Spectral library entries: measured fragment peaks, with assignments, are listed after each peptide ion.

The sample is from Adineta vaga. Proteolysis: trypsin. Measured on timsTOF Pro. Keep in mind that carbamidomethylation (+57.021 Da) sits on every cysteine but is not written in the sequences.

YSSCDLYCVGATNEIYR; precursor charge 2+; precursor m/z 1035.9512
338.18 <22>(y2)  350.14 <54>  364.10 <11>
435.23 <25>  447.19 <20>  451.27 <30>(y3)
463.22 <50>  480.16 <14>(b4-18)  504.17 <10>
522.19 <19>  532.28 <17>  535.22 <20>
548.24 <13>  560.27 <54>  595.19 <21>(b5-18)
613.19 <44>(b5)  657.31 <12>  690.25 <12>
694.35 <45>(y5)  698.28 <48>(a6)  708.27 <36>(b6-18)
710.82 <24>  726.28 <65>(b6)  763.36 <14>
795.30 <14>  795.40 <91>(y6)  807.90 <10>
861.35 <34>(a7)  866.44 <36>(y7)  871.33 <21>(b7-18)
889.34 <45>(b7)  906.36 <10>  922.44 <10>
923.46 <246>(y8)  964.91 <11>  1018.43 <18>
1021.47 <23>  1022.53 <86>(y9)  1024.97 <12>
1030.98 <30>  1038.98 <147>  1040.51 <19>
1049.35 <16>  1049.38 <34>(b8)  1056.98 <10>
1057.42 <24>  1130.44 <13>(b9-18)  1148.44 <44>(b9)
1151.45 <13>  1182.56 <118>(y10)  1205.47 <10>(b10)
1276.51 <26>(b11)  1345.63 <24>(y11)  1346.61 <51>
1420.64 <21>  1458.71 <18>(y12)  1517.69 <52>
1517.71 <32>  1613.67 <25>  1614.74 <999>
1727.83 <18>  1733.76 <34>(y14)  1821.79 <49>
1907.84 <19>(y16)  2043.97 <28>  2052.88 <72>
2062.95 <43>  2066.74 <19>  2066.98 <59>
2068.76 <64>  2070.89 <764>(parent)  2072.05 <92>
2072.91 <154>  2073.92 <458>  2079.59 <13>
2080.00 <31>  2080.95 <42>  2114.93 <28>
3110.58 <50>  3116.87 <24>  3125.41 <13>
4048.01 <12>  4172.87 <12>  5000.00 <450>
Probability correct: 0.99

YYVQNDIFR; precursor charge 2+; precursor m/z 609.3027
221.10 <11>  235.14 <11>  243.14 <12>
263.14 <12>  299.12 <14>  299.14 <409>(a2)
305.16 <14>(y2-17)  322.19 <21>(y2)  327.13 <137>(b2)
358.14 <12>  396.70 <21>(y6^2+)  409.17 <19>
426.20 <30>(b3)  427.19 <11>  435.27 <122>(y3)
446.24 <24>(y7^2+)  454.20 <11>  457.20 <20>(internal VQND)
471.20 <25>  501.32 <32>  504.73 <15>
531.78 <10>  550.30 <66>(y4)  552.30 <24>
570.28 <18>  600.82 <22>  606.26 <10>
619.33 <12>  630.29 <14>  647.32 <52>(y5-17)
664.34 <415>(y5)  675.31 <12>  698.33 <12>
714.43 <63>  733.35 <10>  735.37 <14>
757.37 <58>  758.37 <58>  774.38 <253>
774.39 <23>(y6-18)  775.41 <17>  777.37 <11>
785.34 <15>  792.40 <837>(y6)  793.38 <23>
803.38 <11>  804.38 <11>  825.42 <15>
842.48 <19>  849.45 <20>  856.43 <31>
864.42 <22>  874.45 <48>(y7-17)  887.42 <12>
891.47 <999>(y7)  901.45 <35>  910.41 <12>
918.48 <15>  921.41 <10>  974.52 <29>
977.50 <18>  1008.44 <59>  1037.50 <32>(y8-17)
1054.53 <276>(y8)  1103.57 <10>  1200.63 <39>
1217.59 <25>(parent)  3647.93 <15>  4255.83 <15>
Probability correct: 0.99

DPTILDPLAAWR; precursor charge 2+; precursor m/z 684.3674
213.09 <25>(b2)  278.12 <13>  294.18 <21>(internal PTI-18)
296.12 <183>(b3-18)  297.11 <13>  312.19 <14>(internal PTI)
314.13 <216>(b3)  314.15 <17>  339.20 <13>
342.20 <14>(internal ILD)  350.15 <13>  361.20 <17>(y2)
381.22 <28>  382.21 <11>  391.20 <19>
399.22 <72>(a4)  409.21 <207>(b4-18)  424.27 <12>
427.22 <75>(b4)  432.23 <31>(y3)  443.25 <17>(internal TILD)
503.28 <26>(y4)  512.31 <38>(a5)  522.29 <15>(b5-18)
532.30 <21>  540.30 <147>(b5)  598.31 <14>
613.29 <10>  616.35 <30>(y5)  632.38 <56>
635.31 <14>  637.32 <19>(b6-18)  639.31 <12>
655.33 <135>(b6)  657.26 <13>  695.38 <29>
713.38 <20>  713.41 <999>(y6)  713.42 <11>
745.46 <42>  751.41 <53>  766.37 <17>
775.37 <12>  811.43 <11>  812.40 <13>
828.44 <579>(y7)  837.42 <11>  840.54 <13>
864.50 <23>  890.46 <43>  908.52 <19>
941.52 <784>(y8)  943.54 <12>  955.48 <13>
961.55 <21>  1054.60 <182>(y9)  1072.57 <13>
1094.60 <16>  1137.65 <38>(y10-18)  1155.65 <85>(y10)
1252.71 <79>(y11)  1332.71 <11>  1349.73 <46>
1367.74 <106>(parent)  1425.62 <10>  2046.13 <14>
5000.00 <13>
Probability correct: 0.99

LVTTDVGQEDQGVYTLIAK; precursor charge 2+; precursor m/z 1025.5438
300.12 <29>(internal TTD-18)  314.21 <40>(b3)  318.13 <20>(internal TTD)
331.23 <42>(y3)  371.19 <11>  397.25 <15>(b4-18)
417.19 <16>  418.20 <19>  444.32 <52>(y4)
449.28 <11>  485.31 <12>  512.27 <76>(b5-18)
512.73 <12>  513.30 <13>  516.27 <20>
528.31 <25>  530.26 <13>  530.28 <113>(b5)
544.26 <13>  545.37 <74>(y5)  557.28 <11>
583.34 <10>  585.34 <12>  594.33 <15>
600.33 <12>  601.35 <44>(a6)  611.28 <12>
611.34 <62>(b6-18)  627.23 <10>  629.35 <185>(b6)
664.29 <13>  668.36 <18>(b7-18)  686.38 <36>(b7)
695.41 <20>  698.30 <13>  703.40 <22>
708.43 <126>(y6)  760.92 <13>  782.37 <11>
795.37 <10>  803.85 <12>  804.38 <12>
808.50 <14>  814.43 <51>(b8)  819.92 <11>
826.39 <16>  864.52 <66>(y8)  871.33 <10>
902.45 <14>  943.46 <27>(b9)  943.50 <16>
944.48 <23>  951.59 <24>  975.41 <11>
992.58 <31>(y9)  1008.54 <11>  1009.02 <14>
1028.01 <18>  1055.52 <11>  1089.58 <14>(y10-18)
1107.60 <33>(y10)  1108.61 <56>  1169.47 <20>
1186.58 <11>  1225.51 <14>  1226.99 <10>
1236.65 <41>(y11)  1244.58 <11>  1340.58 <13>
1342.65 <14>(b13)  1344.67 <26>  1364.69 <12>
1421.73 <124>(y13)  1520.79 <18>(y14)  1540.75 <12>
1684.80 <24>  1736.86 <137>(y16)  1819.90 <64>(y17-18)
1837.92 <155>(y17)  1905.98 <18>  1937.99 <18>
2032.04 <239>  2048.97 <119>  2050.07 <999>(parent)
2052.77 <17>  2057.38 <11>  2063.82 <30>
2340.93 <12>  3664.86 <26>  4098.32 <18>
5000.00 <42>
Probability correct: 0.99

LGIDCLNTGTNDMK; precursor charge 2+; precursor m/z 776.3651
276.06 <44>(internal DC)  278.15 <78>(y2)  284.20 <24>(b3)
286.14 <21>(internal GID)  291.14 <18>  303.17 <25>
387.21 <19>  389.15 <39>(internal IDC)  393.17 <19>(y3)
394.14 <18>  398.24 <21>  399.22 <172>(b4)
416.25 <56>  422.24 <28>  446.17 <82>
450.24 <30>  455.15 <18>  502.19 <40>
502.23 <26>(internal IDCL)  507.22 <81>(y4)  531.26 <44>(a5)
536.31 <18>  541.24 <30>(b5-18)  547.28 <17>
559.26 <112>(b5)  560.29 <34>  571.27 <23>
571.30 <18>  577.25 <34>(y10^2+)  581.33 <42>
586.21 <29>  586.23 <30>  599.26 <36>
601.29 <32>  603.24 <43>  608.26 <50>(y5)
608.30 <26>  635.27 <25>  644.34 <89>(a6)
648.27 <26>(y6-17)  665.29 <298>(y6)  667.30 <41>
672.34 <77>(b6)  673.29 <26>  681.27 <51>
688.37 <21>  698.34 <47>  702.33 <28>
706.36 <30>  712.86 <17>  716.33 <25>
719.82 <21>(y13^2+)  720.32 <44>  731.34 <25>
749.31 <30>(y7-17)  754.33 <62>  758.38 <21>(a7)
766.30 <18>  766.35 <505>(y7)  767.85 <115>(parent-17^2+)
774.34 <18>  778.90 <29>  786.38 <49>(b7)
862.36 <106>(y8-18)  869.42 <18>(b8-18)  880.38 <455>(y8)
887.43 <54>(b8)  975.45 <32>(y9-18)  991.34 <18>
991.38 <26>  993.47 <115>(y9)  1049.48 <21>
1114.56 <25>  1136.47 <33>(y10-17)  1153.50 <245>(y10)
1250.50 <42>(y11-18)  1256.54 <23>(b12-18)  1268.52 <295>(y11)
1273.56 <28>  1275.58 <19>  1278.56 <22>
1364.60 <51>(y12-17)  1381.61 <127>(y12)  1420.62 <41>(y13-18)
1422.62 <24>  1438.64 <36>(y13)  1458.70 <34>
1499.67 <22>  1509.65 <44>  1516.68 <69>
1532.80 <26>  1535.69 <153>  1550.77 <60>
1551.71 <999>(parent)  1989.94 <72>  2273.29 <18>
3108.27 <25>  3830.11 <19>  3875.98 <47>
5000.00 <172>
Probability correct: 0.99